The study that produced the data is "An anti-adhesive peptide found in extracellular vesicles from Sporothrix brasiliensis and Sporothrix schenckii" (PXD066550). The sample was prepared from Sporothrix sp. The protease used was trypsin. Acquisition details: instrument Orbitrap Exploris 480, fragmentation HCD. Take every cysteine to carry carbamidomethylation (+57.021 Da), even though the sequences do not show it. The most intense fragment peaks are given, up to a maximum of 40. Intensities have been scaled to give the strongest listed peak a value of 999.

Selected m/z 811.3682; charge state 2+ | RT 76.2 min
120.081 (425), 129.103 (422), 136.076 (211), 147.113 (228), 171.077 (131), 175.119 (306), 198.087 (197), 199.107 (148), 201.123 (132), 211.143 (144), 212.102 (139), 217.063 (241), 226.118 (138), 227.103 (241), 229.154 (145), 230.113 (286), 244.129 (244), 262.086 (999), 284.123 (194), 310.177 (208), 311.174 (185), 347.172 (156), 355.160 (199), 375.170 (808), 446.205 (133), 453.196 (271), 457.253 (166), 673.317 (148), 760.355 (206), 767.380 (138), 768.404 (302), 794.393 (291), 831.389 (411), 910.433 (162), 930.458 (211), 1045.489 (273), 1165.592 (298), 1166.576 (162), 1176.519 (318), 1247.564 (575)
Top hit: M[Oxidation]NIAMDVASSEFYK, confident
PTMs: oxidation on M1
Chemical formula: C70H108N16O24S2
Monoisotopic mass: 1620.7164 Da
Error: +3.4 ppm
Bonds covered: 11 of 13
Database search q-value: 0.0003
Neutral mass: 1620.722 Da
Labelled peaks:
120.081 425 imm(F)
129.103 422 y1-H2O
136.076 211 imm(Y)
147.113 228 y1
171.077 131 n/a
175.119 306 n/a
198.087 197 b2-CH4SO
199.107 148 n/a
201.123 132 n/a
211.143 144 n/a
212.102 139 n/a
217.063 241 n/a
226.118 138 n/a
227.103 241 n/a
229.154 145 n/a
230.113 286 n/a
244.129 244 n/a
262.086 999 b2
284.123 194 n/a
310.177 208 y2
311.174 185 b3-CH4SO
347.172 156 a3
355.160 199 n/a
375.170 808 b3
446.205 133 b4
453.196 271 n/a
457.253 166 y3
673.317 148 y5
760.355 206 y6
767.380 138 n/a
768.404 302 n/a
794.393 291 n/a
831.389 411 y7
910.433 162 n/a
930.458 211 y8
1045.489 273 y9
1165.592 298 n/a
1166.576 162 n/a
1176.519 318 y10
1247.564 575 y11